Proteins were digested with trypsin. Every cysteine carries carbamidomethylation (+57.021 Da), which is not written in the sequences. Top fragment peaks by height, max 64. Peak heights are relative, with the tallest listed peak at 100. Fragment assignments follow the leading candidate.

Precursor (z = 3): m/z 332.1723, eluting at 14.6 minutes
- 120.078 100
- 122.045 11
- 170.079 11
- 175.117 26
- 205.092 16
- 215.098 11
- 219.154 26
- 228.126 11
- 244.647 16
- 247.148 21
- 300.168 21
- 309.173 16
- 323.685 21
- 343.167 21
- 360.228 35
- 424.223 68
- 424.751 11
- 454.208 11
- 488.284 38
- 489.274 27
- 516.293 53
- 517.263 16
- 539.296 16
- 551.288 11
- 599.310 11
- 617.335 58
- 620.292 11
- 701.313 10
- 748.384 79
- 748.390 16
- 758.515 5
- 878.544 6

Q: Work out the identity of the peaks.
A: imm F at 120.078; y6 at 748.384; y7^2+ at 424.223; y5 at 617.335; y4 at 488.284; y3 at 360.228; b2 at 247.148; y5-H2O^2+ at 300.168; y5^2+ at 309.173; y4^2+ at 244.647

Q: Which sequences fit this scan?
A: FVMEQGRK
Estimated probability: 98%

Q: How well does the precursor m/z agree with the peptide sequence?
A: m/z calculated: 332.1761. Resulting error: -11.6 ppm.